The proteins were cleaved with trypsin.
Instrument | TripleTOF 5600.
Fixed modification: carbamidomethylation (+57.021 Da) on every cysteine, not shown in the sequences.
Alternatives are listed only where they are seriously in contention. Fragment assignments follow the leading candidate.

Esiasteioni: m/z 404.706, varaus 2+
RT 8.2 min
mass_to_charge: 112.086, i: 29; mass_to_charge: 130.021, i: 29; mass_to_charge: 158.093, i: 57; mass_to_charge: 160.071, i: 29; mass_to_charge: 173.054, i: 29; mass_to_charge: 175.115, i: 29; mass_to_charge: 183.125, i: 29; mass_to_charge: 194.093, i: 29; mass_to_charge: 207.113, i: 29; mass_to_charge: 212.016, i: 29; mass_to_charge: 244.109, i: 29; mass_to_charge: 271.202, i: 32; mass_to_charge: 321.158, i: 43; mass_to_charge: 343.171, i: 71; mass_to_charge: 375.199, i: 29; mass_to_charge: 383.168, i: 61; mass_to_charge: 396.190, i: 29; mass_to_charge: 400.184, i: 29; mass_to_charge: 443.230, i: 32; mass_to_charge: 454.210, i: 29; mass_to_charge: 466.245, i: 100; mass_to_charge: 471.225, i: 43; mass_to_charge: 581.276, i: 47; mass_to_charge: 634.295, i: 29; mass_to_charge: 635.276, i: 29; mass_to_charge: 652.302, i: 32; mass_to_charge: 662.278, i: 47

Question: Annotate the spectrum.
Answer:
466.245 y4
581.276 y5 +D
652.302 y6 +A
343.171 b3 +RAD
471.225 b5 +GA
634.295 b6 +Y
158.093 y1-NH3
321.158 y2-NH3
635.276 y6-NH3
383.168 b4-NH3
454.210 b5-NH3
396.190 parent-NH3²⁺
173.054 internal-DG
112.086 imm. R-NH3

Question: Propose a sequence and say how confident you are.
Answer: RADGAYR 0.99

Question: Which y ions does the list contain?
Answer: y4, y5 and y6.

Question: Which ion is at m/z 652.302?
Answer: m/z 652.302 is y6: the last 6 residues (ADGAYR), charge 1+.

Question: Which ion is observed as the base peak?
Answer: m/z 466.245, ion y4, the last 4 residues (GAYR), charge 1+.